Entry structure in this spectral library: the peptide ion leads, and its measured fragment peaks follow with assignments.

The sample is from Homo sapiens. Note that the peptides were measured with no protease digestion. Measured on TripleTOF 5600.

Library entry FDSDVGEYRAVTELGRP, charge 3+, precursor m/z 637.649
112.085	35	imm. R-NH3
115.087	28	?
120.081	576	imm. F
136.077	57	imm. Y
197.099	26	?
203.067	65	int. DS
217.095	222	?
231.136	47	?
235.105	292	a2
239.188	28	?
255.146	40	y2-NH3
263.099	242	b2
263.108	163	?
286.141	27	int. VGE
300.085	56	int. DSD-H2O
302.131	25	int. SDV
303.144	55	?
310.182	28	?
318.093	25	int. DSD
327.207	35	?
350.127	29	?
350.135	33	b3
414.178	27	?
442.266	57	?
442.278	84	y4
442.286	67	?
442.307	27	?
447.152	65	b4-H2O
465.144	29	?
465.153	37	?
465.166	80	b4
489.210	33	?
546.215	36	b5-H2O
564.235	58	b5
571.322	46	y5
605.291	27	?
666.361	35	?
672.340	43	?
672.358	87	?
672.372	153	y6
672.398	43	?
771.419	49	?
771.427	49	?
771.436	40	y7
776.390	31	?
824.954	63	?
825.394	65	?
842.464	70	?
842.474	41	y8
842.490	96	?
842.505	37	?
882.402	42	?
882.425	175	y16^2
906.412	25	?
906.423	41	?
906.449	34	?
929.358	33	?
977.458	30	?
981.541	35	y9-NH3
1005.509	40	?
1064.483	43	?
1079.542	36	?
1144.622	48	y10-NH3
1161.611	85	?
1161.640	246	y10
1207.578	27	?
1215.584	27	?
1215.629	36	?
1290.649	57	?
1292.670	28	?
1330.676	38	y12-NH3
1347.696	539	y12
1347.719	424	?
1348.665	37	?
1348.761	38	?
1446.733	128	?
1446.752	142	?
1446.771	431	y13
1446.800	197	?
1455.740	31	?
1551.802	55	?
1561.783	63	?
1561.803	148	y14
1561.826	137	?
1630.781	74	?
1648.834	999	y15
1648.866	377	?
1648.932	59	?
1745.818	82	?
1745.844	66	y16-H2O
1763.817	93	?
1763.867	201	y16
1763.893	186	?
1763.922	124	?
1763.942	30	?
1892.942	93	?
1909.900	164	?
1910.877	63	?
1910.951	277	p
2002.010	26	?
Confidence in the match: 99%

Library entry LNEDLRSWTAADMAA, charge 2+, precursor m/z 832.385
104.053	90	imm. M
130.064	86	?
159.090	40	imm. W
161.091	43	y2
171.075	30	?
173.091	27	int. TA
183.112	49	?
203.082	63	int. MA
211.105	58	b2-NH3
219.078	77	int. DM-CO
228.132	111	b2
244.091	48	int. NE
247.073	79	int. DM
253.162	27	?
258.108	88	int. AAD
274.118	32	y3-H2O
292.133	35	y3
318.111	68	int. ADM
340.156	30	b3-NH3
357.175	41	b3
359.119	40	int. NED
359.155	65	int. TAAD
389.145	40	y4-H2O
455.176	34	b4-NH3
472.207	59	b4
585.287	33	b5
626.349	26	?
628.309	26	?
687.388	33	?
713.398	24	a6
714.356	27	?
715.392	38	?
724.372	33	b6-NH3
741.361	44	?
741.389	132	b6
758.434	40	?
759.384	29	?
788.364	81	?
788.382	62	?
800.419	45	a7
828.406	32	?
828.428	93	b7
829.469	25	?
870.426	25	?
901.453	282	?
901.475	149	?
941.458	25	?
951.468	27	?
968.475	44	?
968.502	53	?
984.461	39	?
984.498	33	?
986.498	126	a8
986.524	99	?
997.486	38	b8-NH3
1002.468	39	?
1002.497	27	?
1014.505	213	b8
1016.486	157	?
1016.514	51	?
1030.513	25	?
1039.528	24	?
1056.492	35	?
1071.533	48	?
1073.505	53	?
1073.530	39	?
1079.502	53	y10
1080.526	37	?
1087.559	68	a9
1097.535	129	b9-H2O
1115.553	206	b9
1127.521	42	?
1142.570	28	?
1144.557	26	?
1145.540	256	?
1146.581	25	?
1158.592	93	a10
1168.570	50	b10-H2O
1186.605	221	b10
1192.598	39	y11
1229.603	55	?
1229.642	115	a11
1257.584	35	?
1257.631	185	b11
1259.557	173	?
1260.597	30	?
1270.565	33	?
1274.654	32	?
1300.664	85	?
1307.597	29	y12
1354.617	68	b12-H2O
1354.668	35	?
1372.593	315	?
1372.659	999	b12
1410.678	29	?
1436.657	35	y13
1503.688	24	b13
1503.721	31	?
1663.775	28	p
1663.805	29	?
Confidence in the match: 99%

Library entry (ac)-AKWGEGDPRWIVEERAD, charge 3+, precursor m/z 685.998
110.071	43	?
120.082	43	?
129.101	252	?
136.077	109	?
173.131	24	?
183.110	32	?
201.123	75	?
237.131	55	?
237.139	29	?
239.145	23	?
242.146	34	b2
254.156	96	?
254.166	34	?
267.077	23	?
270.158	26	?
281.156	76	?
317.169	31	?
344.155	34	y3-NH3
361.179	24	y3
369.175	27	?
389.219	24	?
400.226	39	a3
410.212	48	b3-H2O
410.230	29	?
423.211	24	?
423.225	24	?
425.163	24	?
428.224	60	b3
457.264	36	?
490.213	55	?
490.222	48	y4
490.231	66	?
545.202	61	?
553.333	27	?
568.280	22	?
619.274	31	y5
624.413	24	?
635.719	23	?
673.294	73	?
673.303	32	?
673.321	31	?
718.334	35	y6
718.345	43	?
733.345	24	?
768.316	30	b7-H2O
781.419	39	?
781.432	49	int. PRWIVE
781.443	61	?
786.333	140	?
786.342	118	b7
786.354	209	?
786.372	50	y13^2
786.382	67	?
823.488	29	?
831.412	50	y7
831.438	29	?
831.458	29	?
832.441	29	?
832.467	34	?
882.497	29	?
908.422	27	?
908.441	34	?
910.476	29	?
910.495	40	?
910.540	26	?
927.526	23	?
979.520	63	?
979.551	24	?
1017.474	47	?
1017.495	46	y8
1017.505	94	?
1017.519	60	?
1017.540	23	?
1049.576	47	?
1066.581	28	?
1142.585	23	?
1142.602	33	?
1142.623	23	?
1155.618	39	y9-H2O
1155.643	28	?
1155.670	23	?
1182.577	22	?
1253.641	57	y10-NH3
1266.577	37	?
1270.651	850	y10
1270.670	999	?
1628.753	47	?
1628.774	93	y14
1628.803	37	?
1814.813	43	?
1814.831	142	?
1814.849	48	y15
1814.871	59	?
2054.997	65	?
2056.000	250	p
2056.069	80	?
2069.881	32	?
2277.150	35	?
2283.255	29	?
3251.888	34	?
Confidence in the match: 99%

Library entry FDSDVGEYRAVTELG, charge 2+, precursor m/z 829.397
110.074	226	?
120.087	590	?
129.102	180	?
201.124	197	?
229.117	246	?
231.096	489	?
235.106	449	a2
263.108	410	b2
300.088	209	?
311.175	162	?
318.093	163	?
324.167	218	?
339.064	182	?
357.191	164	?
367.186	202	?
377.171	203	?
405.125	233	?
407.193	300	?
421.229	140	?
433.209	188	?
441.238	141	?
449.195	260	?
465.165	248	b4
511.212	145	?
531.213	146	?
564.242	199	b5
569.282	227	?
571.300	236	y6-H2O
608.220	142	?
613.256	143	?
663.313	148	?
687.332	243	?
691.301	141	?
720.351	144	?
732.396	156	?
733.399	159	?
745.431	260	y7
755.374	162	?
759.365	163	?
759.401	160	?
787.402	164	?
796.398	168	?
827.414	262	?
847.193	157	?
858.449	178	?
878.413	160	?
887.392	182	?
906.439	328	?
908.455	164	?
908.484	181	y8
908.498	315	?
931.451	165	?
960.501	191	?
965.460	167	?
977.490	193	?
999.215	169	?
1021.562	192	?
1045.613	179	?
1061.501	310	?
1088.576	199	?
1091.596	199	?
1094.535	410	?
1094.549	583	y10
1094.558	999	?
1094.568	173	?
1094.577	347	?
1094.596	173	?
1117.624	201	?
1140.515	214	b10
1193.625	294	y11
1206.493	179	?
1207.564	179	?
1211.562	179	?
1239.505	246	?
1239.576	240	b11
1240.613	186	?
1265.581	182	?
1308.619	210	?
1308.648	306	y12
1340.637	185	b12
1469.640	255	?
1469.657	472	b13
1469.672	255	?
1469.690	255	?
1537.710	249	?
1549.838	195	?
1574.798	161	?
1600.544	198	?
1647.672	263	?
1657.751	468	?
1657.788	201	p
1657.876	201	?
1657.910	201	?
1723.796	204	?
1733.750	272	?
1811.775	208	?
1826.733	179	?
1898.907	212	?
1970.995	328	?
2459.347	240	?
Confidence in the match: 99%

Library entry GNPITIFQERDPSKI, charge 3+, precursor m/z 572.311
120.080	44	imm. F
127.051	91	?
129.103	100	?
155.045	58	b2-NH3
172.070	71	b2
183.148	213	?
187.143	132	?
211.144	100	?
215.139	64	?
216.133	28	?
224.102	33	?
252.096	45	b3-NH3
260.198	48	y2
269.124	42	b3
276.133	33	?
294.182	67	int. PIT-H2O
312.191	101	int. PIT
313.187	46	int. PSK
331.200	35	?
337.187	60	?
347.228	18	y3
354.217	22	a4
365.182	30	b4-NH3
382.205	19	b4
407.263	18	?
425.269	21	int. PITI
444.278	183	y4
466.229	21	b5-NH3
529.232	19	int. QERD
560.298	94	y9^2
584.321	20	?
676.300	134	?
713.345	39	?
713.364	31	?
723.924	17	y12^2
772.955	42	?
789.385	49	?
818.465	33	?
824.400	17	?
832.398	23	?
841.386	20	?
841.410	52	?
841.425	40	?
844.432	18	?
844.453	34	y7
844.473	47	?
860.394	37	?
890.399	19	?
890.442	141	?
890.462	98	?
890.491	22	?
954.462	18	?
955.498	25	y8-NH3
972.482	27	?
972.506	74	y8
972.530	49	?
988.473	107	?
988.494	96	?
988.514	57	?
1003.502	32	?
1003.520	18	?
1003.533	23	?
1003.548	28	?
1006.498	20	?
1046.508	20	?
1046.527	23	?
1074.495	25	?
1074.524	34	?
1074.547	39	?
1100.557	21	?
1100.565	95	?
1100.584	93	?
1100.608	26	?
1101.544	24	y9-H2O
1119.555	70	?
1119.583	198	y9
1119.609	80	?
1119.635	33	?
1202.588	19	?
1202.612	25	?
1202.636	34	?
1232.653	52	y10
1232.674	84	?
1232.690	24	?
1284.648	23	?
1315.714	64	y11-H2O
1333.694	377	?
1333.717	70	y11
1333.744	28	?
1412.764	46	?
1429.764	52	y12-NH3
1429.839	46	?
1446.753	48	?
1446.780	82	y12
1525.825	35	y13-H2O
1538.920	23	?
1543.849	999	y13
1697.876	24	?
1714.882	30	?
1714.927	64	p
Confidence in the match: 99%